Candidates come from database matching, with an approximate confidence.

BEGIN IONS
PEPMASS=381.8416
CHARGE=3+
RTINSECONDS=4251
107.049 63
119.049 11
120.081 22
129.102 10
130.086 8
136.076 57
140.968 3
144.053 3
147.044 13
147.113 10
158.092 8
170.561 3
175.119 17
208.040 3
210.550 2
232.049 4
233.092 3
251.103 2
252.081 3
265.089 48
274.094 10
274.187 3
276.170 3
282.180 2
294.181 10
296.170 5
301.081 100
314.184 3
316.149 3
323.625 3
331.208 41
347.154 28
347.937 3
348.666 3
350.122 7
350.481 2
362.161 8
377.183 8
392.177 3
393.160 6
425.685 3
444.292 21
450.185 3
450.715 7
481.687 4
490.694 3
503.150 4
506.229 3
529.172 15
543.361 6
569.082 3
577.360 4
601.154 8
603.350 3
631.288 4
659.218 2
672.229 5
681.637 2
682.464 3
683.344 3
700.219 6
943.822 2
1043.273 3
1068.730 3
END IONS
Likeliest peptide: NEFGDVIGVR, carrying a calcium ion in place of two protons (+37.947 Da) at an undetermined site [90%]
Protein match: Chlorophyll a-b binding protein, chloroplastic (AXG93_2284s1010, A0A176VRB8)
Residues: 121-130
Protein's organism: Marchantia polymorpha
Precursor neutral mass: 1142.503 Da
Peaks accounted for:
175.12,y1
274.19,y2
331.21,y3
444.29,y4
543.36,y5
348.67,y6(2+)
377.18,y7(2+)
450.72,y8(2+)
601.15,b5
700.22,b6
158.09,y1-NH3
314.18,y3-NH3
506.23,y9-H2O(2+)
672.23,a6
120.08,imm. F

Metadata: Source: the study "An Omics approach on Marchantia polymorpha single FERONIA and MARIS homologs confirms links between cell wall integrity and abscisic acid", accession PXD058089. The specimen is from Marchantia polymorpha. Conditions of this sample: run type: fraction series; material: thallus with rhizoids; pooled conditions: Tak-1, Tak-2, Mpfer-1, Mpmri-1; extract: strong cation exchange fractionation; fraction: SCX fraction 6. The proteins had been digested by trypsin. The spectra come from Q Exactive Plus, and fragmentation was by HCD.